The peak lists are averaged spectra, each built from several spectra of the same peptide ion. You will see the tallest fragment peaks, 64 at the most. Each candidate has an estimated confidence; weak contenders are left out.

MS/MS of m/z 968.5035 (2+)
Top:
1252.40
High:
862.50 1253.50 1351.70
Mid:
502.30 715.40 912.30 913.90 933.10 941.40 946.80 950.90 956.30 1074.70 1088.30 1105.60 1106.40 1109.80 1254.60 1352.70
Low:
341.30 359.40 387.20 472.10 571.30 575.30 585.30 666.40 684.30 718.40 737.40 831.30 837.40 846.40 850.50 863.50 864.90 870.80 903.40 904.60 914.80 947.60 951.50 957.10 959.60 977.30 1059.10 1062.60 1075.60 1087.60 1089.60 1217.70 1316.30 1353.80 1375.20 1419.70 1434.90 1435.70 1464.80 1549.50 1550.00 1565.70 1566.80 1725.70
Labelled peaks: 387.20 (y3); 472.10 (b4); 502.30 (y4); 585.30 (b5); 666.40 (b6-18); 684.30 (b6); 715.40 (y6); 831.30 (b7); 862.50 (y7); 863.50 (y7+i); 912.30 (y15^2); 941.40 (b8-18); 1087.60 (y9-18); 1105.60 (y9); 1106.40 (y9+i); 1252.40 (y10); 1253.50 (y10+i); 1351.70 (y11); 1352.70 (y11+i); 1464.80 (y12); 1565.70 (y13); 1566.80 (y13+i)
Best candidate: IPC(+57.02)TLVFQDFNVDVLR
Est. probability: 99%
Modified residues: carbamidomethylation on C3 | Elemental formula: C88H138N22O25S | Explained intensity: 55% | Bonds covered: 10 of 15 | Source protein: Histidine protein methyltransferase 1 (SPAC1071.05, Q9UTQ8) | Position in protein: 152-167 | Organism: Schizosaccharomyces pombe

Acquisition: The sample was taken from Schizosaccharomyces pombe. Dissociation method: CID. The fragment scans are low resolution (about ±0.5 m/z).